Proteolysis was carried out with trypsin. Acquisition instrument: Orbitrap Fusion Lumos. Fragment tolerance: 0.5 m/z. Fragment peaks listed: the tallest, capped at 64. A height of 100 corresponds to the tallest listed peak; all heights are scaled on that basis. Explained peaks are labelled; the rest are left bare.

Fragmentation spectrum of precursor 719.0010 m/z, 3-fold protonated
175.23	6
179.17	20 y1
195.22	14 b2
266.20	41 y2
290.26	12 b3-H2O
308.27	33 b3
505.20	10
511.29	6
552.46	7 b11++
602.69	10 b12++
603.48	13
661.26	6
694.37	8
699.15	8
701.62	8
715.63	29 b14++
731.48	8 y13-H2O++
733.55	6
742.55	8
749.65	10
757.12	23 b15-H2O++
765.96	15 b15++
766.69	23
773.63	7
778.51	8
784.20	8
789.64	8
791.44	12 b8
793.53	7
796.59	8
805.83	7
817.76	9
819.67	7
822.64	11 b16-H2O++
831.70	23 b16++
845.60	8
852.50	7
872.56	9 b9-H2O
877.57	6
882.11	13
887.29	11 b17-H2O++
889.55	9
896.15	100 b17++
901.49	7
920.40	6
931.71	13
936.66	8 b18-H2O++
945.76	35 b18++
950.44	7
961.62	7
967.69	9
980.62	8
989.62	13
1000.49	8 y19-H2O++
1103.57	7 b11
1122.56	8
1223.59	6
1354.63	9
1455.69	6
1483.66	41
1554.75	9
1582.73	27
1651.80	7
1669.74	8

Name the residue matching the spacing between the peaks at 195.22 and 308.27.
The gap comes to 113.05. The residue that fits is leucine or isoleucine (L/I), residue mass 113.08.

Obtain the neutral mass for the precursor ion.
The value is 2153.981 Da, the product of (m/z − 1.00728) and 3.

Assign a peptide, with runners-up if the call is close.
{"HGIPEAADVRGTPQTMEVSC[+57.0215]": "99%"}

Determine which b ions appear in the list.
b2, b3, b8, b11, b12, b14, b15, b16, b17 and b18.

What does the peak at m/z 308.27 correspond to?
The ion at m/z 308.27 is b3, corresponding to the first 3 residues (HGI), charge 1+.

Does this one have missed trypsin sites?
1, namely after R10.

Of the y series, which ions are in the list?
y1 and y2.